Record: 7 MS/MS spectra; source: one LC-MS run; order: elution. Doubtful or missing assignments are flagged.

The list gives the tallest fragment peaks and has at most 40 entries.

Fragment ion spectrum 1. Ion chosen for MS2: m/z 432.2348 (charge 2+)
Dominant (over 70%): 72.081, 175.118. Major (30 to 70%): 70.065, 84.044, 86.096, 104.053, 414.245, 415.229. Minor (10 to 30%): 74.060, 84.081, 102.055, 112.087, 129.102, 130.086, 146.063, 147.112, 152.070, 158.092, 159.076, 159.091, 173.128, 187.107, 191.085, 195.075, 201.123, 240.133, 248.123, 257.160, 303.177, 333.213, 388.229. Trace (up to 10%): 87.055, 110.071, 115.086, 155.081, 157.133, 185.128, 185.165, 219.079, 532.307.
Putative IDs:
1. MSLAQK[Carboxymethyl]K, probability 0.70
2. other, probability 0.30
Fragment annotation: 86.10 immonium L/I | 104.05 immonium M | 84.04 immonium Q-NH3 | 147.11 y1 | 129.10 y1-H2O | 84.08 immonium K-NH3 | 191.09 a2 | 333.21 y2 | 130.09 y1-NH3 | 532.31 y4 | 219.08 b2

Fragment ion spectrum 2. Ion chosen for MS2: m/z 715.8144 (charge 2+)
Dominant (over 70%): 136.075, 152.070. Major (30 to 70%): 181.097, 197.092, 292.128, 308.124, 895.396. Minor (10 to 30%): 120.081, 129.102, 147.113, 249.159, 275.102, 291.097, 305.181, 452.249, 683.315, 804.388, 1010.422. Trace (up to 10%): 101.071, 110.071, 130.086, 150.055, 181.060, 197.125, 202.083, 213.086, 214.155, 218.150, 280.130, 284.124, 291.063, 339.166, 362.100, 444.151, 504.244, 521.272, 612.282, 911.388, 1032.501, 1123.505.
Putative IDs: not identified

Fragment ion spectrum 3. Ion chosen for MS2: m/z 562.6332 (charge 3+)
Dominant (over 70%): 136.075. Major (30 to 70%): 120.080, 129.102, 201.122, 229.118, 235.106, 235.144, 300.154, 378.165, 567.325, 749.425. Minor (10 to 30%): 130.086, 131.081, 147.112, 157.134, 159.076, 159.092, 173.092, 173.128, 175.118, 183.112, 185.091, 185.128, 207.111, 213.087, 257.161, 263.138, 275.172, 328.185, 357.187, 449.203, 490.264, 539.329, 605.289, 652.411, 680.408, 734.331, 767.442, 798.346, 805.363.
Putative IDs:
1. REAPLLSLAEDSQQK selected as M+1, probability 0.99
PTMs: none
Explained intensity: 35%
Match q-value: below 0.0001
Fragment annotation: 567.33 b5 | 749.43 b7-H2O | 129.10 y1-H2O | 767.44 b7 | 805.36 y7 | 147.11 y1 | 605.29 y5 | 680.41 b6 | 734.33 y6 | 275.17 y2 | 130.09 y1-NH3 | 357.19 b3 | 539.33 a5 | 490.26 y4 | 257.16 y2-H2O | 652.41 a6

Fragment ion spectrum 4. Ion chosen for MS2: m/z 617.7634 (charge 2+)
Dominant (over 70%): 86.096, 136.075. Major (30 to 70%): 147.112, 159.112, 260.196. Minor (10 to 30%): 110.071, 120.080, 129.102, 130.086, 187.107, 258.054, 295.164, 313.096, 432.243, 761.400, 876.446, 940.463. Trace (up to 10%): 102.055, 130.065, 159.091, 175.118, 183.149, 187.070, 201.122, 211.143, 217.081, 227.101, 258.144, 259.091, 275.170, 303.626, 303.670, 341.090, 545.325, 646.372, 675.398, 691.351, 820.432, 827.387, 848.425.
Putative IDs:
1. C[Carbamidomethyl]N[Ammonia-loss]TDDTIGDLK, probability 0.75
2. other, probability 0.25
Fragment annotation: 86.10 immonium L/I | 260.20 y2 | 147.11 y1 | 432.24 y4 | 129.10 y1-H2O | 130.09 y1-NH3 | 761.40 y7 | 258.05 b2 | 545.33 y5 | 646.37 y6 | 341.09 b3-H2O

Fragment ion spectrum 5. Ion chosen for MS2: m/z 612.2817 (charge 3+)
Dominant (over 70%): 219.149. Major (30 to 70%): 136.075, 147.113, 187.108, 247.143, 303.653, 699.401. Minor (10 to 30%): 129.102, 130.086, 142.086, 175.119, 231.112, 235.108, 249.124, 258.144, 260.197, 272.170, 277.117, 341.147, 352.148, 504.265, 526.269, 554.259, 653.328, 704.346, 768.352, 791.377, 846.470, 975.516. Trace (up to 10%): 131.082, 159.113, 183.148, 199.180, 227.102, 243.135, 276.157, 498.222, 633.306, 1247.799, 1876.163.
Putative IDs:
1. K[Carboxymethyl]FGYVDFESAEDLEK, probability 0.75
2. other, probability 0.25
Fragment annotation: 147.11 y1 | 136.08 immonium Y | 129.10 y1-H2O | 768.35 b6 | 791.38 y7 | 130.09 y1-NH3 | 258.14 y2-H2O | 704.35 y6 | 554.26 b4 | 653.33 b5 | 504.27 y4 | 159.11 a1 | 276.16 y2 | 633.31 y5

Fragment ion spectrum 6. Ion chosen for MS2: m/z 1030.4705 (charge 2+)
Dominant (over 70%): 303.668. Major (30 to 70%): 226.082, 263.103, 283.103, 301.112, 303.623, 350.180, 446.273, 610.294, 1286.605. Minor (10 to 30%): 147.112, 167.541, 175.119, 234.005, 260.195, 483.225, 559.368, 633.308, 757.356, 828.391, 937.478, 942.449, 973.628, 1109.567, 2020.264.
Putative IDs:
1. ENGIQDM[Oxidation]EQFYELWLK selected as M+1, probability 0.55
2. ENGIQ[Deamidated]DM[Oxidation]EQFYELWLK, probability 0.20
3. ENGIQDM[Oxidation]EQ[Deamidated]FYELWLK, probability 0.10
Fragment annotation (best match): 283.10 b3-H2O | 226.08 b2-H2O | 301.11 b3 | 446.27 y3 | 1109.57 y8-NH3 | 260.20 y2 | 147.11 y1

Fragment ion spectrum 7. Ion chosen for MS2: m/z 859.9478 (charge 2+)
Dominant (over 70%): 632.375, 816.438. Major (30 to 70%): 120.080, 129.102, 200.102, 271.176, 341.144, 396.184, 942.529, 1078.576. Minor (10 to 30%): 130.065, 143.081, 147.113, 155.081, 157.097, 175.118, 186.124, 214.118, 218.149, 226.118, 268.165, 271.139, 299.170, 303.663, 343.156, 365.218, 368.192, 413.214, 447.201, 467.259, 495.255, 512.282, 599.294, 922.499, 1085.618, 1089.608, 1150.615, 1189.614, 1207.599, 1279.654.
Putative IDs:
1. AAGVNVEPFW[Oxidation]PGLFAK, probability 0.65
2. AAGVNVEP[Oxidation]FWPGLFAK, probability 0.10
3. other, probability 0.25
Fragment annotation (best match): 632.38 y6 | 200.10 b3 | 129.10 y1-H2O | 271.18 a4 | 1078.58 y9 | 396.18 b5-NH3 | 120.08 immonium F | 271.14 int. GVN | 413.21 b5 | 447.20 int. PFW[Oxidation] | 495.26 b6-NH3 | 147.11 y1 | 143.08 b2 | 299.17 b4 | 268.17 int. PGL | 512.28 b6 | 218.15 y2 | 365.22 y3

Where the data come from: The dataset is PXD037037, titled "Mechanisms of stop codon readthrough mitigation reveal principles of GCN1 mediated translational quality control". The study's record names Caenorhabditis elegans and Homo sapiens. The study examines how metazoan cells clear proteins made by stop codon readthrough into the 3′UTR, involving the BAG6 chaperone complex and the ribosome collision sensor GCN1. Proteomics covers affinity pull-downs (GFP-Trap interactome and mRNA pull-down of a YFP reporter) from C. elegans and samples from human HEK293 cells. Protease for the digest: trypsin. For these measurements the instrument was Q Exactive HF and fragmentation was done by HCD.